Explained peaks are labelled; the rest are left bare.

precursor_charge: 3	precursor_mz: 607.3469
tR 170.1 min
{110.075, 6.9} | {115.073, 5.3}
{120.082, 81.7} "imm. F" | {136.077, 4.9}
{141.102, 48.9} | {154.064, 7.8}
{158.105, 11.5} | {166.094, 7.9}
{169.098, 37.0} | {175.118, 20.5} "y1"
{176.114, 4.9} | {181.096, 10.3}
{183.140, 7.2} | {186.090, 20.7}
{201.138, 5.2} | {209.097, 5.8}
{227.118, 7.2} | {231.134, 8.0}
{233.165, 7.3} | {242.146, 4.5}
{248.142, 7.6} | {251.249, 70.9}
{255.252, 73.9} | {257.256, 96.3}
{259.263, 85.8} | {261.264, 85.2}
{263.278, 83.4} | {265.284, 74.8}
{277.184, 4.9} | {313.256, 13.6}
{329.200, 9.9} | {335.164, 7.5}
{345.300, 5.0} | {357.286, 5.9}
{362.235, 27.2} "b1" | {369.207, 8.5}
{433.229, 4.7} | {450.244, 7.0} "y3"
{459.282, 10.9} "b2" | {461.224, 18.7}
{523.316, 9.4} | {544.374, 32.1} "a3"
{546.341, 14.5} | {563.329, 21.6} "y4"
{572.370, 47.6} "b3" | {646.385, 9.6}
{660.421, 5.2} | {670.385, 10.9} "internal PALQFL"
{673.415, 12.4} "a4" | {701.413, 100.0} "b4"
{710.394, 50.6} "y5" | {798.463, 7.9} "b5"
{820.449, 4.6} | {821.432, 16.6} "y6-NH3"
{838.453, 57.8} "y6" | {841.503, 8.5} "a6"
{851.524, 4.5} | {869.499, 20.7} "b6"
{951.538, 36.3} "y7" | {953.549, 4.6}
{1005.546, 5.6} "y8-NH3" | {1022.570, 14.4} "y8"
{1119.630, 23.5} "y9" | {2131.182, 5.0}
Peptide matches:
  [TMTpro]-GPLEPALQFLFQR (very high)
PTMs: a TMTpro tag on the N-terminus
Formula: C80[13C]7H135N19[15N]2O21
Monoisotopic mass: 1819.0317 Da
Intensity explained: 40%
Bond coverage: 11 of 12
From protein: Monofunctional C1-tetrahydrofolate synthase, mitochondrial (Mthfd1l, G3GU10)
Position in protein: 227-239
Observed mass: 1819.019 Da
Order not fixed by the main ion series: F11-Q12

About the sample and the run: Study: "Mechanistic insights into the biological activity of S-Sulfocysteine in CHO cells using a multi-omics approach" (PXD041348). Species sampled: Cricetulus griseus. The sample: run type: fraction series; strain: CHO-K1 GS; material: cells; extract: tryptic peptides, high pH reversed-phase fraction; fraction: fraction 4. Proteins were digested with trypsin. Data acquired on timsTOF Pro.